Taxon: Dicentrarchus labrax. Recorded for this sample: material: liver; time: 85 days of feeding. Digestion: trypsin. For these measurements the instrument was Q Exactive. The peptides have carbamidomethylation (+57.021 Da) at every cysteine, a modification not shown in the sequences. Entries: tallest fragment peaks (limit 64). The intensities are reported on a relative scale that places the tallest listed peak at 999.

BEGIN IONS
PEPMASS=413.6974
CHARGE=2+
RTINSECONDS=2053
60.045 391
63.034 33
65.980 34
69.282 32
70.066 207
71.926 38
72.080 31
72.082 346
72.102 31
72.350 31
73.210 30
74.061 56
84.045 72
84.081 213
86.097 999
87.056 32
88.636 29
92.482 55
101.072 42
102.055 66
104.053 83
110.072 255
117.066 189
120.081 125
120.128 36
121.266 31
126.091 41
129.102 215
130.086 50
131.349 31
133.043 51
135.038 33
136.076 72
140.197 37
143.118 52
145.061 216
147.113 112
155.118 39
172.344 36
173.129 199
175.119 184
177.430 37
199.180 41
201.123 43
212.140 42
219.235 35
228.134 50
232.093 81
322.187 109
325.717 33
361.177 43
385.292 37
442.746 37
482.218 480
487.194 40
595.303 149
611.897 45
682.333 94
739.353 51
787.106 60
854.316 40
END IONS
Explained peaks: 175.119 is y1 +R, 322.187 is y2 +F, 482.218 is y3 +C, 595.303 is y4 +L, 682.333 is y5 +S, 739.353 is y6 +G, 145.061 is b2 +SG, 232.093 is b3 +S, 361.177 is y6-H2O^2, 487.194 is b5-H2O, 60.045 is a1, 117.066 is a2, 173.129 is int SL-CO, 201.123 is int SL, 86.097 is immonium L/I, 120.081 is immonium F, 133.043 is immonium C(cam)
First choice: SGSLCFR (confidence 99%)
Elemental formula: C34H55N11O11S
Calculated monoisotopic mass: 825.3803 Da
Precursor mass error: -0.1 ppm
Matched intensity: 54%
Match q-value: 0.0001